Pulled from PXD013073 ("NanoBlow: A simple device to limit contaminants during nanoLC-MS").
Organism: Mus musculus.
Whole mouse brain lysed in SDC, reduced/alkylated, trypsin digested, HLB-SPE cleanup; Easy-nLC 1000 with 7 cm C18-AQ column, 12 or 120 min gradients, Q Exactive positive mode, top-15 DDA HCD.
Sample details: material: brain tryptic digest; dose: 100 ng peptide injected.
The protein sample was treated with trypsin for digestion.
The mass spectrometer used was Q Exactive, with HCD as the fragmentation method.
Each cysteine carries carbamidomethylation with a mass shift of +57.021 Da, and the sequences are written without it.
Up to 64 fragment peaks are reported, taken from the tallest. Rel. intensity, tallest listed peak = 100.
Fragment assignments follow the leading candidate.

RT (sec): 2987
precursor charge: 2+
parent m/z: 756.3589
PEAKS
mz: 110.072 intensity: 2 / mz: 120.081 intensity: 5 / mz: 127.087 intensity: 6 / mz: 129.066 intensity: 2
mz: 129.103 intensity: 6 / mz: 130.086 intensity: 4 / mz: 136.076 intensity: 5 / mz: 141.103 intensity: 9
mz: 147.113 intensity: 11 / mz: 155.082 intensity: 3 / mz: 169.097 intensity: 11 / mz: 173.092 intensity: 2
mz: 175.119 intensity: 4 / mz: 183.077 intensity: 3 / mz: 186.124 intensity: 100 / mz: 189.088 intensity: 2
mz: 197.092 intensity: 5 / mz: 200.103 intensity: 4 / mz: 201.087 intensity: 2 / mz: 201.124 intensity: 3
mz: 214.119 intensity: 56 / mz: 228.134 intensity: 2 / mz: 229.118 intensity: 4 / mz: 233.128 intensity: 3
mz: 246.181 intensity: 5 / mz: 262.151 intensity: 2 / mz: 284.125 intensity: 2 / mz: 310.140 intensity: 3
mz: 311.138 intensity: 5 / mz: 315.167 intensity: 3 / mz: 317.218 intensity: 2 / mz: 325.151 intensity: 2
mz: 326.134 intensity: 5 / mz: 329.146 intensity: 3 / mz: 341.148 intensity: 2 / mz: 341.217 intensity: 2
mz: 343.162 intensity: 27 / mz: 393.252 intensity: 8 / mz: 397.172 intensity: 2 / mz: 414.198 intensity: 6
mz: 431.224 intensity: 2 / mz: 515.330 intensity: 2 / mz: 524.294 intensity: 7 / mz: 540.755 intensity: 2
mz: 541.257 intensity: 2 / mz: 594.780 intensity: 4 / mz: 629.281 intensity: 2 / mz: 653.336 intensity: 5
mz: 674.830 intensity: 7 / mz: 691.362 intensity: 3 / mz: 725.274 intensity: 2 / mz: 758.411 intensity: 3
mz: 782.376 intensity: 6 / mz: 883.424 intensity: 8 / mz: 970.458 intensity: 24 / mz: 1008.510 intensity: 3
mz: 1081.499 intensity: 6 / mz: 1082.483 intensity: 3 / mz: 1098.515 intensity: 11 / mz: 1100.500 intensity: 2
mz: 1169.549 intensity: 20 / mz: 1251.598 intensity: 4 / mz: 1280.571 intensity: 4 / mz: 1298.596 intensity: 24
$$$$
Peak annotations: 120.08 (imm. F), 129.10 (y_1-H2O), 130.09 (y_1-NH3), 147.11 (y_1), 173.09 (internal-EA-CO), 183.08 (internal-EA-H2O), 186.12 (a_2), 189.09 (internal-ST), 197.09 (b_2-NH3), 200.10 (internal-AQ), 201.09 (internal-EA), 201.12 (internal-VE-CO), 214.12 (b_2), 229.12 (internal-VE), 246.18 (y_2), 311.14 (internal-EAQ-H2O), 315.17 (a_3), 325.15 (b_3-H2O), 326.13 (b_3-NH3), 329.15 (internal-EAQ), 343.16 (b_3), 393.25 (y_3), 397.17 (b_4-NH3), 414.20 (b_4), 524.29 (y_4), 540.76 (y_9-H2O²⁺), 541.26 (y_9-H2O²⁺ isotope), 653.34 (y_5), 782.38 (y_6), 883.42 (y_7), 970.46 (y_8), 1081.50 (y_9-NH3), 1098.52 (y_9), 1169.55 (y_10), 1280.57 (y_11-H2O), 1298.60 (y_11)
Interpretation: NVEAQSTEEMFVK, confident
Molecular formula: C64H102N16O24S; Calculated mass: 1510.6974 Da; Cleavages seen: 11 of 12; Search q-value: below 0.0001; Observed mass: 1510.703 Da